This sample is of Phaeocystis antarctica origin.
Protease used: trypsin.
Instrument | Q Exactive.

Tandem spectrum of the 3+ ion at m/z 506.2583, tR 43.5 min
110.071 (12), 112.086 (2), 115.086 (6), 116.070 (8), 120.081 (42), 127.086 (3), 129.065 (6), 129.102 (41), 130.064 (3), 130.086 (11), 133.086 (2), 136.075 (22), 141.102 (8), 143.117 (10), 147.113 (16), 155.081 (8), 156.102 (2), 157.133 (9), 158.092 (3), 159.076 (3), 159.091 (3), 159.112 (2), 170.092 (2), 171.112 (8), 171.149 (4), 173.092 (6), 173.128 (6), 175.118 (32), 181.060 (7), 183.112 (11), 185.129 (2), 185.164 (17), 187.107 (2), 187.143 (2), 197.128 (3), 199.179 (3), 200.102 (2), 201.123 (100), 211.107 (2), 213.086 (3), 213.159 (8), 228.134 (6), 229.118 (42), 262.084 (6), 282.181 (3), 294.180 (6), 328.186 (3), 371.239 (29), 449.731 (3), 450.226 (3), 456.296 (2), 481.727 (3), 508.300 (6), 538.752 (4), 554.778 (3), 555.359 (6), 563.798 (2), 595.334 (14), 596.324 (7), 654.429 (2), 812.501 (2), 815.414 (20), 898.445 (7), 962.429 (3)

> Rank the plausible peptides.
DLVLNM[Oxidation]GYSHPVR (very high)

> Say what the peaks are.
ion	m/z
immonium H	110.07
immonium R-NH3	112.09
immonium Y	136.08
y_1-NH3	158.09
y_1	175.12
int LV-CO	185.16
int PV	197.13
a_2	201.12
b_2-H2O	211.11
int LV	213.16
int LN	228.13
b_2	229.12
int NM[Oxidation]	262.08
b_3	328.19
y_3	371.24
y_8-CH4SO++	449.73
y_8++	481.73
y_4	508.30
y_9++	538.75
y_5	595.33
y_7	815.41
y_8-CH4SO	898.45